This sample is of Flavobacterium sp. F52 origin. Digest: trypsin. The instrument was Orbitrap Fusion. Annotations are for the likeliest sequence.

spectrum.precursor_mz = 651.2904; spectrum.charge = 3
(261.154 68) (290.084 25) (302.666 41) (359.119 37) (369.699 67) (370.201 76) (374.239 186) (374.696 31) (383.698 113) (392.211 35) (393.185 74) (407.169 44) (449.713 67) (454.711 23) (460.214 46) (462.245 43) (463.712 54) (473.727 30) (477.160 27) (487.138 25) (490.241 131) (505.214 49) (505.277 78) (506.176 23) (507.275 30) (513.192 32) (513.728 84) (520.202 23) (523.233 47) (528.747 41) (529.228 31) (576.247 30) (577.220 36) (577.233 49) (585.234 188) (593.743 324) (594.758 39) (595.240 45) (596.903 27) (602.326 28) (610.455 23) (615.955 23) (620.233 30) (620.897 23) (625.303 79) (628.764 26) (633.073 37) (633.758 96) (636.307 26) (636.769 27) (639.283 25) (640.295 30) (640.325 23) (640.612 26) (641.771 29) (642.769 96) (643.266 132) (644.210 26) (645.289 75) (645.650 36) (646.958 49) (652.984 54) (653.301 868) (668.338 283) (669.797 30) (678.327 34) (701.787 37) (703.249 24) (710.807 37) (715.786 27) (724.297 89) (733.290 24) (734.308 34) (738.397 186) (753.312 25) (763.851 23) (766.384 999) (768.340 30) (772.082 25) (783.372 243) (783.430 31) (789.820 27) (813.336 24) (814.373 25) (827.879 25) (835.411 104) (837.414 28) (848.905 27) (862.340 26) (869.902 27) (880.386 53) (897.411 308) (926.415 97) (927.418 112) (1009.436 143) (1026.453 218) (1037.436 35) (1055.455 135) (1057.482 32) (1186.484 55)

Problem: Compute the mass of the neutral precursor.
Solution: It comes to 1950.849 Da, via (m/z − 1.00728) × 3.

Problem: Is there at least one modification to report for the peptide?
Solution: Affirmative: carbamidomethylation on C7.

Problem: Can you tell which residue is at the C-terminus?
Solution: Lysine, K.

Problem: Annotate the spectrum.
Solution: 261.154 y2, 374.239 y3, 505.277 y4, 668.338 y5, 783.372 y6, 897.411 y7, 1026.453 y8, 513.728 y8^2, 1186.484 y9, 593.743 y9^2, 490.241 b4, 653.301 b5, 766.384 b6, 383.698 b6^2, 926.415 b7, 463.712 b7^2, 1055.455 b8, 642.769 b10^2, 724.297 b11^2, 789.820 b12^2, 880.386 y7-NH3, 1009.436 y8-NH3, 505.214 y8-NH3^2, 585.234 y9-NH3^2, 641.771 y10-NH3^2, 374.696 b6-H2O^2, 454.711 b7-H2O^2, 1037.436 b8-H2O, 576.247 b9-H2O^2, 633.758 b10-H2O^2, 715.786 b11-NH3^2, 462.245 a4, 625.303 a5, 645.289 precursor-H2O^3, 359.119 internal END, 643.266 b10^2 M+1, 927.418 b7 M+1

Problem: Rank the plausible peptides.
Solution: {"FRGEYLC(cam)ENDYMLNK": "99%"}

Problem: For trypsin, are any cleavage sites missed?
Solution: 1 left uncut: after R2.

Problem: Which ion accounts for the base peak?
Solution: The peak at m/z 766.384 is assigned to b6, which represents the first 6 residues (FRGEYL), charge 1+.